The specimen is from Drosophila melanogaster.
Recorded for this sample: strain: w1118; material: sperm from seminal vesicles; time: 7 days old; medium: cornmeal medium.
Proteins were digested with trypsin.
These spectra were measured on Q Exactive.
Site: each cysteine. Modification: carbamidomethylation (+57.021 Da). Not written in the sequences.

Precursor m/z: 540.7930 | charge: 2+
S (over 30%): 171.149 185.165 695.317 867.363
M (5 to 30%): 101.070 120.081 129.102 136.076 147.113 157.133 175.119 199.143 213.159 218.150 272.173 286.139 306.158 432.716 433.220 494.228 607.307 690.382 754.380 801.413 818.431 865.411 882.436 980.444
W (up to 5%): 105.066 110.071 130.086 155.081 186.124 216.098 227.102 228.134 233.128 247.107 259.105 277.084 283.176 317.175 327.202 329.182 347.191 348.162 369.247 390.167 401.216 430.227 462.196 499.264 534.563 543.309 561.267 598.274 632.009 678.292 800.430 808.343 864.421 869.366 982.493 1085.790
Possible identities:
1) VVQFLM[Oxidation]EAK [very strong]
PTMs: oxidation on M6; Chemical formula: C49H81N11O14S; Precursor error: +2.7 ppm; Bond coverage: 7 of 8; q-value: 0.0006; Protein match: Occludin-Related Y (ORY, Q5LJN3); Neutral mass: 1079.571 Da
Peak labels:
147.113,y1
218.150,y2
347.191,y3
494.228,y4
607.307,y5
754.380,y6
882.436,y7
199.143,b2
327.202,b3
129.102,y1-H2O
130.086,y1-NH3
329.182,y3-H2O
430.227,y4-CH4SO
543.309,y5-CH4SO
690.382,y6-CH4SO
864.421,y7-H2O
865.411,y7-NH3
432.716,y7-H2O 2+
171.149,a2
390.167,int(LM[Oxidation]E)
101.070,Q immonium
120.081,F immonium